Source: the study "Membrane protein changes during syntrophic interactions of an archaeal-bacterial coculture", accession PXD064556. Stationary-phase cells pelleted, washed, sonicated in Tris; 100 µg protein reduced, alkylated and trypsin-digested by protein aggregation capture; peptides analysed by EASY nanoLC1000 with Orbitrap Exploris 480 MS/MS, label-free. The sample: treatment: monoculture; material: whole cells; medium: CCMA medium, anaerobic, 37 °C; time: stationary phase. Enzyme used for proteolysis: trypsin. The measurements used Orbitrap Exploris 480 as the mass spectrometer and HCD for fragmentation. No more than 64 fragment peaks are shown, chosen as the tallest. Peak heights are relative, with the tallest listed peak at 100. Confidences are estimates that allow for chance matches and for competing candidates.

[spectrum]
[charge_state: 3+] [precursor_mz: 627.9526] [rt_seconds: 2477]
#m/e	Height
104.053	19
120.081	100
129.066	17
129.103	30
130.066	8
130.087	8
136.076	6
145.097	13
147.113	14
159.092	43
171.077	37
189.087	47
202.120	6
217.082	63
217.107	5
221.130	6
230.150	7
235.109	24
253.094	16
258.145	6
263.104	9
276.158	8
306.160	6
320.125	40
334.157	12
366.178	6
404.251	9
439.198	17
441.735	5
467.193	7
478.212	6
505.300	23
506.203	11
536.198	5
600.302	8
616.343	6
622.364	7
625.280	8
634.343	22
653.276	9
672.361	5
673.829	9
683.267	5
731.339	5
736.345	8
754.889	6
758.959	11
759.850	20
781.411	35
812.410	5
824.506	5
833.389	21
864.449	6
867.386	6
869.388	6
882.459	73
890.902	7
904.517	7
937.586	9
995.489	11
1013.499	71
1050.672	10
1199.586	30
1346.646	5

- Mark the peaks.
  147.113 -> y1+, 276.158 -> y2+, 404.251 -> y3+, 505.300 -> y4+, 634.343 -> y5+, 781.411 -> y6+, 882.459 -> y7+, 441.735 -> y7++, 1013.499 -> y8+, 1199.586 -> y9+, 600.302 -> y9++, 1346.646 -> y10+, 673.829 -> y10++, 731.339 -> y11++, 759.850 -> y12++, 833.389 -> y13++, 890.902 -> y14++, 217.082 -> b2+, 536.198 -> b5+, 683.267 -> b6+, 129.103 -> y1-H2O+, 130.087 -> y1-NH3+, 258.145 -> y2-H2O+, 130.066 -> y2-NH3++, 864.449 -> y7-H2O+, 995.489 -> y8-H2O+, 189.087 -> a2+, 230.150 -> int TK, 235.109 -> int DF-CO, 263.104 -> int DF, 306.160 -> int FW-CO, 320.125 -> int DFG, 334.157 -> int FW, 467.193 -> int FGDF, 506.203 -> int GDFW, 104.053 -> imm. M, 120.081 -> imm. F, 159.092 -> imm. W

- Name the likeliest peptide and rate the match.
  TDFGDFWMTFETKEK
P(correct): 99%

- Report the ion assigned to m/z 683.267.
  The identity of the m/z 683.267 peak is b6+: the first 6 residues (TDFGDF), charge 1+.

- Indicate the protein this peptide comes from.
  Uncharacterized protein (MMP1029, Q6LYG2, Methanococcus maripaludis), residues 19 to 33.

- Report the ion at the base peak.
  The peak at m/z 120.081 is assigned to imm. F, which represents the immonium ion of phenylalanine.

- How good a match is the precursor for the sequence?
  Calc. m/z 627.9503, error +3.6 ppm.